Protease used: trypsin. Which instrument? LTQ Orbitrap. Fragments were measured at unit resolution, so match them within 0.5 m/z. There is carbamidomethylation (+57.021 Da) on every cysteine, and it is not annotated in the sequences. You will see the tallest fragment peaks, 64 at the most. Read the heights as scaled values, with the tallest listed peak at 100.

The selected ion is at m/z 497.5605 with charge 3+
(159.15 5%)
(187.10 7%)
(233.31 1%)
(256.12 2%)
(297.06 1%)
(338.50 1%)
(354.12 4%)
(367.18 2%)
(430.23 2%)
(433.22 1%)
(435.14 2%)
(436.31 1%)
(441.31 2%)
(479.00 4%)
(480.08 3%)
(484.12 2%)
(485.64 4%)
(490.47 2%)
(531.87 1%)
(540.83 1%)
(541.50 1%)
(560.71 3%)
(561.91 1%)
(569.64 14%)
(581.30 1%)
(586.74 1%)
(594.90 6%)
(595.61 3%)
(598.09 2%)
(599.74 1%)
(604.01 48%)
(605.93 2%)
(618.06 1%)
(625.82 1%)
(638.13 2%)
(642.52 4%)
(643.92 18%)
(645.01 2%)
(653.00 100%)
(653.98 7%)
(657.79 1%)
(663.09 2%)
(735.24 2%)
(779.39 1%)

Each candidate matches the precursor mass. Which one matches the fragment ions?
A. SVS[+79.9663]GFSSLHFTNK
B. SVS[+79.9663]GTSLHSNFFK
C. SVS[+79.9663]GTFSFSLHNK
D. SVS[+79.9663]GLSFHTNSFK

SVS[+79.9663]GTSLHSNFFK (B).

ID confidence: good, 85%
Could also be: SVSGT[+79.9663]SLHSNFFK, speculative, 5%; SVSGTS[+79.9663]LHSNFFK, speculative, 5%
Fragment ions, assuming the first:
642.52: y5
569.64: y10++
653.00: y11++
187.10: b2
354.12: b3
604.01: y11-H3PO4++
643.92: y11-H2O++
256.12: b3-H3PO4
159.15: a2